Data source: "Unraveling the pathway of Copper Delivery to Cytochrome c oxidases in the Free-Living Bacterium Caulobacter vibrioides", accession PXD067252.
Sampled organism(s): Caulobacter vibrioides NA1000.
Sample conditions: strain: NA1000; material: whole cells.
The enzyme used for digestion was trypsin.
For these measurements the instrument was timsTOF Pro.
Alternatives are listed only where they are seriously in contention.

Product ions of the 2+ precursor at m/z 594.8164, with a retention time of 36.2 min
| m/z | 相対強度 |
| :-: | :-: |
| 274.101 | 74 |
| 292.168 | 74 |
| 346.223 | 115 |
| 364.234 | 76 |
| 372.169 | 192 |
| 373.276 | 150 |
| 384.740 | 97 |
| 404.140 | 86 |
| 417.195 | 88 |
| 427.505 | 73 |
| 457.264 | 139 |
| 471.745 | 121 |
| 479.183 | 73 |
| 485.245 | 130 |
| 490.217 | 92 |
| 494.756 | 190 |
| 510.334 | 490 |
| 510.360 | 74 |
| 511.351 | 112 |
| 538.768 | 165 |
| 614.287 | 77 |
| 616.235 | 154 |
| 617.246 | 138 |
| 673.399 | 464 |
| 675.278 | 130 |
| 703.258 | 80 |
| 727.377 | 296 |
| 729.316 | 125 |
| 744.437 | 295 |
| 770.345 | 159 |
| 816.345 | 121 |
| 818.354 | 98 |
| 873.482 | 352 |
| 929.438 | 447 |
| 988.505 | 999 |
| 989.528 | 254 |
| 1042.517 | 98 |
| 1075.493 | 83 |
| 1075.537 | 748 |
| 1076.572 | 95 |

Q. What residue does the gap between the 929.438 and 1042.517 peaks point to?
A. The two peaks differ by 113.079; this matches leucine or isoleucine (L/I), residue mass 113.084.

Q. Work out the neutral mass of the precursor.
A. The calculation (m/z − 1.00728) × 2 returns 1187.618 Da.

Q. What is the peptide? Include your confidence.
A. LSDEAYHLIK (prob. 0.99)

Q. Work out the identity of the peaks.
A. {"internal HLI": 364.23, "y3": 373.28, "internal AYHL": 485.25, "y8²⁺": 494.76, "y4": 510.33, "y5": 673.40, "y6": 744.44, "b7": 816.35, "y7": 873.48, "b8": 929.44, "y8": 988.51, "b9": 1042.52, "y9": 1075.54}

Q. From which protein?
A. Transcription termination/antitermination protein NusG (nusG, A0A0H3CCY8), residues 79 to 88.